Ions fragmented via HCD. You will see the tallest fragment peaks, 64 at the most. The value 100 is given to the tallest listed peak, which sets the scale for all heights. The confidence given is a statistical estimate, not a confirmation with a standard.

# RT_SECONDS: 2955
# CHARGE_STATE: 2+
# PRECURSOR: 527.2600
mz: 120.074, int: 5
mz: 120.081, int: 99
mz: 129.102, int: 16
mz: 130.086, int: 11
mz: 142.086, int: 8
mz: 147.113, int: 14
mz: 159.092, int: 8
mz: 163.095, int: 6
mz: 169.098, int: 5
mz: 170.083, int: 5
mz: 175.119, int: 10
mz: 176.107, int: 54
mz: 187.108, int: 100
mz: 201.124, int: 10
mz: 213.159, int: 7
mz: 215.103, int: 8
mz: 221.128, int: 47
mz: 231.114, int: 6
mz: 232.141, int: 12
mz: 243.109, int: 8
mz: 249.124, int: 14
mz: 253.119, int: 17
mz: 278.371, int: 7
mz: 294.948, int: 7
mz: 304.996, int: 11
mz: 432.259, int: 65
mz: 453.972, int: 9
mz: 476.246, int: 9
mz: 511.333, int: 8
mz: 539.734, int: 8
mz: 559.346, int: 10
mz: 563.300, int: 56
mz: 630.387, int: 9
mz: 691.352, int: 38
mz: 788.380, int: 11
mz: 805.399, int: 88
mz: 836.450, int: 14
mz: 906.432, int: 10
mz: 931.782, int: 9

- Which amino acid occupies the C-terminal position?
  Arginine [R].

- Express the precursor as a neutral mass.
  1052.505 Da, i.e. (m/z − 1.00728) × 2.

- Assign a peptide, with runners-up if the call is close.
  1) FTNQMSIGR [0.99]

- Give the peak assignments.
  120.081 -> imm. F, 175.119 -> y1, 201.124 -> internal-SI, 221.128 -> a2, 231.114 -> b2-H2O, 232.141 -> y2, 243.109 -> internal-NQ, 249.124 -> b2, 432.259 -> y4, 563.300 -> y5, 691.352 -> y6, 788.380 -> y7-NH3, 805.399 -> y7

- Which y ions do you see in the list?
  y1, y2, y4, y5, y6 and y7.

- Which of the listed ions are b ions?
  b2.

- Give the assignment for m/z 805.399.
  Ion y7 is the peak at m/z 805.399: the last 7 residues (NQMSIGR), charge 1+.

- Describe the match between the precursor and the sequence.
  The error is -1.8 ppm, given a calculated m/z of 527.2609.